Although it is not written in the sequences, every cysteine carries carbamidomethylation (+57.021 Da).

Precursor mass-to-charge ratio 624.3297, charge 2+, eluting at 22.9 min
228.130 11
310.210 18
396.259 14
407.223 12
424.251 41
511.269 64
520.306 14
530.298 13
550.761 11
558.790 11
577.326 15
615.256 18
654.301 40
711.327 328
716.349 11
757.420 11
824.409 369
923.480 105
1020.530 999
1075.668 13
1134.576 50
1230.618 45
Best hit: LNPVIGYDAASK [0.99]
PTMs: none | Precursor mass error: -8.7 ppm | Share of listed intensity explained: 93% | Bonds covered: 7 of 11 | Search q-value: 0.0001 | Source protein: fumarate hydratase (PDIGIT_LOCUS1546, A0A9W4U513) | Organism: Periconia digitata
Peak labels: 228.13 (b2) | 310.21 (int. PVI) | 396.26 (a4) | 407.22 (b4-NH3) | 424.25 (b4) | 520.31 (b5-NH3) | 530.30 (int. PVIGY) | 558.79 (y11-H2O²⁺) | 577.33 (b6-NH3) | 654.30 (y6) | 711.33 (y7) | 757.42 (b7) | 824.41 (y8) | 923.48 (y9) | 1020.53 (y10) | 1134.58 (y11)

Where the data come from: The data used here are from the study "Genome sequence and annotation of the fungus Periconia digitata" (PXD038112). Organism of origin: Periconia digitata. Experimental condition: strain: Y3 (CNCM I-4278); material: mycelium. Digestion enzyme: trypsin. The instrument in this experiment was timsTOF Pro.